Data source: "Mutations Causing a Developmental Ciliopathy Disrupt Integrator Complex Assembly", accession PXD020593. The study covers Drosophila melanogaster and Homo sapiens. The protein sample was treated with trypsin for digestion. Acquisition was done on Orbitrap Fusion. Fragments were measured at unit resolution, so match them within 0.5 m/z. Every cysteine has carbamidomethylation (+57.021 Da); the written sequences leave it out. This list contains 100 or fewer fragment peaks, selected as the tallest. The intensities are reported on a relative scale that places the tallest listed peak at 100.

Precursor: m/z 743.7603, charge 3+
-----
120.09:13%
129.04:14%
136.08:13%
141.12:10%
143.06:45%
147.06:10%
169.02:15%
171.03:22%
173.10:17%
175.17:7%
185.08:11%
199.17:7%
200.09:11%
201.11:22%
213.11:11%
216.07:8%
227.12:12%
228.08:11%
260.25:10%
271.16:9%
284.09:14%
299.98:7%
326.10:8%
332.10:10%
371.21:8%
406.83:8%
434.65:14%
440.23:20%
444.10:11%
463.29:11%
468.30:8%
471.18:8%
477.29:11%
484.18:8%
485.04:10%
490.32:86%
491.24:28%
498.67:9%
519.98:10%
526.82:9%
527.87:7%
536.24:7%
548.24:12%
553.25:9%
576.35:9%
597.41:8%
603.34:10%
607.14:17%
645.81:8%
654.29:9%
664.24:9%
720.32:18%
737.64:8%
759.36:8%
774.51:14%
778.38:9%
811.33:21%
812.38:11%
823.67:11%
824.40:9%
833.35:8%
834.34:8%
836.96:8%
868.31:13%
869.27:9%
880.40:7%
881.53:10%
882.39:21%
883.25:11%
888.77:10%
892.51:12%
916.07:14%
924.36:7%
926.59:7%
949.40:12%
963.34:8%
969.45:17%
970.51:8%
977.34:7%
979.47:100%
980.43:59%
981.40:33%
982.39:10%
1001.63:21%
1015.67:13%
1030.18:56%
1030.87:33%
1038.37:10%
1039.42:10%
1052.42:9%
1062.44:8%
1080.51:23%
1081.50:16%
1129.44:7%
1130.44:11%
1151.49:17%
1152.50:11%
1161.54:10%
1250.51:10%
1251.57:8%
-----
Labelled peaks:
* 147.06 = y1 +K
* 260.25 = y2 +L
* 536.24 = y4 +YL
* 664.24 = y5 +Q
* 811.33 = y6 +F
* 882.39 = y7 +A
* 979.47 = y8 +P
* 490.32 = y8^2
* 654.29 = y11^2 +DLV
* 888.77 = y15^2
* 1001.63 = y17^2 +PE
* 1030.18 = y18^2 +G
* 171.03 = b2 +AV
* 824.40 = b8
* 1038.37 = b10 +VD
* 519.98 = b10^2
* 1151.49 = b11 +L
* 576.35 = b11^2
* 129.04 = y1-18
* 774.51 = b15-18^2
* 143.06 = a2
* 200.09 = a3
* 120.09 = Imm-F
* 136.08 = Imm-Y
* 812.38 = y6 M+1
* 883.25 = y7 M+1
* 980.43 = y8 M+1
* 1152.50 = b11 M+1
Candidates, best first:
* AVGPEITRVDLVPAFQYLLK	99%
Mods: none; Formula: C105H169N25O28; Matched intensity: 44%; Cleavages seen: 14 of 19; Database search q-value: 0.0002; Protein: Serine/threonine-protein phosphatase PP2A 65 kDa regulatory subunit (Pp2A-29B, P36179); Precursor neutral mass: 2228.259 Da; Stretches of unproven order: A1-V2, P4-E5, I6-R8, Y17-L18